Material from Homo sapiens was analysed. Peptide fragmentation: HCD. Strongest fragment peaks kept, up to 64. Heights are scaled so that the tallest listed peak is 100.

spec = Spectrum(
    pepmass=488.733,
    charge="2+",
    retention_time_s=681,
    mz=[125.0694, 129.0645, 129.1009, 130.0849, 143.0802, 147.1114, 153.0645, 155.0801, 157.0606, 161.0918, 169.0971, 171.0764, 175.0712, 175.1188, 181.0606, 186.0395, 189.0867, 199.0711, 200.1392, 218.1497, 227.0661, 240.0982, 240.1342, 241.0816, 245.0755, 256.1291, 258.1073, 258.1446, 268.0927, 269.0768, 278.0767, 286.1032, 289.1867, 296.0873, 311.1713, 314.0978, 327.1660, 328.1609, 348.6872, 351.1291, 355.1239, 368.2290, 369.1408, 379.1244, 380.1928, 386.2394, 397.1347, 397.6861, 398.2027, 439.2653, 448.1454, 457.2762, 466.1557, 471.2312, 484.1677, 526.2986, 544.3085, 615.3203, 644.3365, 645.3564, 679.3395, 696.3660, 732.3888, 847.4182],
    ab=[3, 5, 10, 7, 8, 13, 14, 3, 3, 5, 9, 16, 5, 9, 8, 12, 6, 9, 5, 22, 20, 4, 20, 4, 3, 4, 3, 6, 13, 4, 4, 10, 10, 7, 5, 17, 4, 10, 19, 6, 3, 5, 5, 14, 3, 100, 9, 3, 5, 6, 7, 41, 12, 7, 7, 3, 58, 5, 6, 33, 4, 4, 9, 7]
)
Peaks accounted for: {"129.1009": "y1-18", "130.0849": "y1-17", "143.0802": "internal AA", "147.1114": "y1", "161.0918": "internal ST-28", "169.0971": "internal AP", "171.0764": "internal ST-18", "189.0867": "internal ST", "200.1392": "y2-18", "218.1497": "y2", "227.0661": "b2-18", "240.1342": "internal APA", "245.0755": "b2", "256.1291": "internal SAP", "289.1867": "y3", "311.1713": "internal APAA", "314.0978": "b3-18", "327.1660": "internal SAPA", "368.2290": "y4-18", "386.2394": "y4", "457.2762": "y5", "526.2986": "y6-18", "544.3085": "y6", "645.3564": "y7", "732.3888": "y8", "847.4182": "y9"}
Best hit: EN[+0.9840]STSAPAAK
Chance of being right: 99%
Modifications: deamidation on N2
Molecular formula: C39H65N11O18
Calculated mass: 975.4509 Da
Intensity explained: 63%
Backbone bonds with an ion: 9 of 9
Order not fixed by the main ion series: none